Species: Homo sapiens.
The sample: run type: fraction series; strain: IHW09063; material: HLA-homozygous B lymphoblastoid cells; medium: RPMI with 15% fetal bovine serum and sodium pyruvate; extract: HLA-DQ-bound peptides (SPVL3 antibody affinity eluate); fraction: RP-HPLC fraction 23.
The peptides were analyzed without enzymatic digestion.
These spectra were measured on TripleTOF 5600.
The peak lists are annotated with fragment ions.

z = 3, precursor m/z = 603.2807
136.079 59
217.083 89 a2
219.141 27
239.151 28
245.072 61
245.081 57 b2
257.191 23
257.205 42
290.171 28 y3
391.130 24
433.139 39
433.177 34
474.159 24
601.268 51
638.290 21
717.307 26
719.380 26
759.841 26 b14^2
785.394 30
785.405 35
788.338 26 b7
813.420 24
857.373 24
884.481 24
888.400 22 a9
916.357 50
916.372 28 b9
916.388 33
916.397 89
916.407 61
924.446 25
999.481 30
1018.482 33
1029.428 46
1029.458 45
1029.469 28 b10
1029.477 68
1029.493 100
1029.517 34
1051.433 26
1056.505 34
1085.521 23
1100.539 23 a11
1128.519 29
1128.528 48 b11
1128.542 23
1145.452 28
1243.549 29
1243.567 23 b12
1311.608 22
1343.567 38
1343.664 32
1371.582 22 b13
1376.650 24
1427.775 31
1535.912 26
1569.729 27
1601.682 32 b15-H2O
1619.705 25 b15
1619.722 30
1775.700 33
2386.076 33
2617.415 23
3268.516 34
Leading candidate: DEAATHYGAIVDQM[Oxidation]TLG [99%]
Precursor mass error: +6.0 ppm
Bonds covered: 9 of 16
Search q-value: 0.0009
Protein: Lysosomal alpha-mannosidase (MAN2B1, O00754)
Location: 159-175
Species: Homo sapiens
Measured neutral mass: 1806.820 Da
Order not fixed by the main ion series: D1-E2, A3-Y7, G8-A9, L16-G17